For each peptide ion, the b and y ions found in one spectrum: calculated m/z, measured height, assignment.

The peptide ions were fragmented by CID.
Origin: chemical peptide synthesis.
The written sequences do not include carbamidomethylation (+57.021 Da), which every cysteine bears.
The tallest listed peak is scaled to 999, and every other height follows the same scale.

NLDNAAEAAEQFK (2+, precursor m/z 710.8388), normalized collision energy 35
228.134   120 b2, 294.181   120 y2, 343.161   60 b3, 422.240   200 y3
457.204   80 b4, 528.241   480 b5, 551.282   629 y4, 597.275   40 y11^2
599.278   190 b6, 622.320   559 y5, 653.817   60 y12^2, 693.357   999 y6
728.321   140 b7, 799.358   150 b8, 822.399   659 y7, 870.395   250 b9
893.436   949 y8, 964.473   330 y9, 999.438   170 b10, 1078.516   310 y10
1127.496   180 b11, 1193.543   759 y11, 1274.565   210 b12

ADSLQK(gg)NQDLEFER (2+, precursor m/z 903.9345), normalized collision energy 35
274.103   30 b3, 304.162   90 y2, 387.187   40 b4, 436.217   10 b7^2
451.230   589 y3, 468.725   20 y7^2, 515.246   110 b5, 557.760   20 b9^2
580.273   569 y4, 646.815   60 y9^2, 693.357   639 y5, 710.844   220 y10^2
757.384   340 b6, 767.386   230 y11^2, 808.384   450 y6, 810.902   969 y12^2
868.416   100 y13^2, 871.427   190 b7, 936.442   300 y7, 999.485   150 b8
1050.485   999 y8, 1114.512   240 b9, 1227.596   200 b10, 1292.623   719 y9
1356.639   260 b11, 1420.682   220 y10, 1503.707   90 b12, 1632.750   150 b13

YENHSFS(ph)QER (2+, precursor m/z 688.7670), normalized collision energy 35
293.113   40 b2, 304.162   40 y2, 389.661   20 b6^2, 407.156   30 b3
432.220   130 y3, 485.693   50 y7^2, 537.190   10 b8^2, 542.714   320 y8^2
544.215   110 b4, 599.219   70 y4, 601.711   20 b9^2, 607.235   60 y9^2
631.247   999 b5, 746.287   30 y5, 778.315   60 b6, 833.319   120 y6
970.378   60 y7, 1084.421   20 y8, 1202.415   30 b9

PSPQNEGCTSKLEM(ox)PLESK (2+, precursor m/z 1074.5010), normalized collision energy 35
573.324   242 y5, 653.289   61 b6, 720.360   151 y6, 849.402   61 y7
870.341   61 b8, 957.932   151 b17^2, 962.486   91 y8, 982.459   999 y17^2
1001.448   30 b18^2, 1025.975   61 y18^2, 1177.613   61 y10, 1186.516   91 b11
1278.661   61 y11, 1299.600   61 b12, 1428.642   212 b13, 1495.713   121 y13
1575.678   182 b14

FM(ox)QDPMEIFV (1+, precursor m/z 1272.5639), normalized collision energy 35
538.197   50 b4, 735.375   160 y6, 766.290   40 b6, 850.401   20 y7
895.332   240 b7, 978.460   30 y8, 1008.417   999 b8, 1155.485   529 b9